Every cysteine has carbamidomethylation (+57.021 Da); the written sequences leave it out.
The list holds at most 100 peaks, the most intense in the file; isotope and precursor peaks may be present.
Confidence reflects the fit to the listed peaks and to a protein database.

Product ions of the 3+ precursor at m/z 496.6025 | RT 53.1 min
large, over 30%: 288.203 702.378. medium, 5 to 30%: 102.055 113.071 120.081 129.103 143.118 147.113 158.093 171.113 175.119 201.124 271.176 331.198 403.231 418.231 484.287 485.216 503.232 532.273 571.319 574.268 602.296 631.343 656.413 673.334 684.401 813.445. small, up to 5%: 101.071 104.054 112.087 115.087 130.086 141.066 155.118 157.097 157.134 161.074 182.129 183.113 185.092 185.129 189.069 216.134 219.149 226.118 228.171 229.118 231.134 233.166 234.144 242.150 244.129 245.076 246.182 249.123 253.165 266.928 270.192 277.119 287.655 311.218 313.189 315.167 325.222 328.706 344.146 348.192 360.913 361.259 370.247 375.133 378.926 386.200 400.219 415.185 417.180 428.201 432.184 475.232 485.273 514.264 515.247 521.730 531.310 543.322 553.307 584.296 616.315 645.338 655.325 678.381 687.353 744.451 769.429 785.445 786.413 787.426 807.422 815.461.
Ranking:
1. GMDKAVAIAVEDIR, confident
Chemical formula: C63H110N18O21S
Precursor mass error: +2.9 ppm
Bonds covered: 10 of 13
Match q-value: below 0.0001
Order not shown by the fragments: G1-M2, D3-A5
Peak annotations:
102.055,immonium E
104.054,immonium M
112.087,immonium R-NH3
143.118,int AV-CO
157.134,int AI-CO
158.093,y1-NH3+
161.074,a2+
171.113,int AV
175.119,y1+
185.129,int AI
189.069,b2+
201.124,int VE-CO
216.134,int DK-CO
229.118,int VE
242.150,int AVA
244.129,int DK
245.076,int ED
270.192,y2-H2O+
271.176,y2-NH3+
288.203,y2+
315.167,int DKA
344.146,int VED
370.247,int KAVA
386.200,y3-NH3+
403.231,y3+
415.185,int AVED
475.232,a5+
484.287,y9-H2O++
485.216,b5-H2O+
503.232,b5+
514.264,y4-H2O+
515.247,y4-NH3+
532.273,y4+
602.296,b6+
631.343,y5+
645.338,a7+
655.325,b7-H2O+
673.334,b7+
702.378,y6+
786.413,b8+
815.461,y7+

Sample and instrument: Experimental condition: material: cell pellet. The protease here was trypsin. The instrument in this experiment was Q Exactive.